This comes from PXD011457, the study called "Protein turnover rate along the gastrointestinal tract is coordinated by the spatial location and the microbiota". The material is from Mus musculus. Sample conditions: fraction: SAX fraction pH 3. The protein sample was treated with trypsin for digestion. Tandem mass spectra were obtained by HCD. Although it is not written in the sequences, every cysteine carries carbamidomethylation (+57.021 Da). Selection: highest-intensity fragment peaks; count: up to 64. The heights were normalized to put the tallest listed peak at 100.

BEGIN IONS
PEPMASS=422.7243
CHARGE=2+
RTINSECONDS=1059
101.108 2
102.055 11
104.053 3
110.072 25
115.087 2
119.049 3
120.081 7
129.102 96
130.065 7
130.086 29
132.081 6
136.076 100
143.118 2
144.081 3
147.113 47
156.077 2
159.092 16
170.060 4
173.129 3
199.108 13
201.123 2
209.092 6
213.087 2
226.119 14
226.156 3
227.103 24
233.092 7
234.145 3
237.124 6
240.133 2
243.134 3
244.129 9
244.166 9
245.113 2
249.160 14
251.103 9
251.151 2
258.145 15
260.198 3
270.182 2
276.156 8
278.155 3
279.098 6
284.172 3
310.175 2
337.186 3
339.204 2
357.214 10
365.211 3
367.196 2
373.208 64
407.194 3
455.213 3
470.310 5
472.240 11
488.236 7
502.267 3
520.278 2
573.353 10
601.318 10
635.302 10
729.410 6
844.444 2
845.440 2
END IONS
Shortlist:
* KDPEDIK - 70%
Interpreted peaks: a1 at 101.108; imm E at 102.055; y1-H2O at 129.102; y1-NH3 at 130.086; y1 at 147.113; b2-H2O at 226.119; b2-NH3 at 227.103; b2 at 244.129; y2 at 260.198; y3-H2O at 357.214; int. PEDI at 455.213; y5 at 601.318; prec at 844.444